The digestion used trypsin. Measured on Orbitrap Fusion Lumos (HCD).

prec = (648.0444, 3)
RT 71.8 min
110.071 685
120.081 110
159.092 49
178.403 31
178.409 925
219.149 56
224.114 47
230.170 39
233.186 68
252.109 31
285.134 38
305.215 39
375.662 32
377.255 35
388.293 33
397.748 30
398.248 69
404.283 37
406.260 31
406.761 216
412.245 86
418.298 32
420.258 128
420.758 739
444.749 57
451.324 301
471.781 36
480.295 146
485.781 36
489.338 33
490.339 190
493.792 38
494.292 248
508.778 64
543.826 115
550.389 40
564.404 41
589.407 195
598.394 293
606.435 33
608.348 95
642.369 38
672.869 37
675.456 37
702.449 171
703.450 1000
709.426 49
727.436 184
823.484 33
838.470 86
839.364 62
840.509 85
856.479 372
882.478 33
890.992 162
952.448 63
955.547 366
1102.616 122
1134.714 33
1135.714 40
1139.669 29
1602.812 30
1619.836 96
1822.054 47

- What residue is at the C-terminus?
  Lysine [K].

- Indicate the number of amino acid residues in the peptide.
  It has 11 residues.

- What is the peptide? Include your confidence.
  [TMTpro]-DIVNLQVEM[Dioxidation]IK[TMTpro]
ID confidence: 85%

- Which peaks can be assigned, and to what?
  [(305.215, "whole tag"), (451.324, "y1"), (564.404, "y2"), (642.369, "prec-NH3+++"), (709.426, "y3-H2O"), (727.436, "y3"), (838.470, "y4-H2O"), (856.479, "y4"), (955.547, "y5")]

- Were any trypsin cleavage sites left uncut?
  No missed sites.

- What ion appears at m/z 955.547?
  Assignment for m/z 955.547: y5, i.e. the last 5 residues (VEMIK), charge 1+.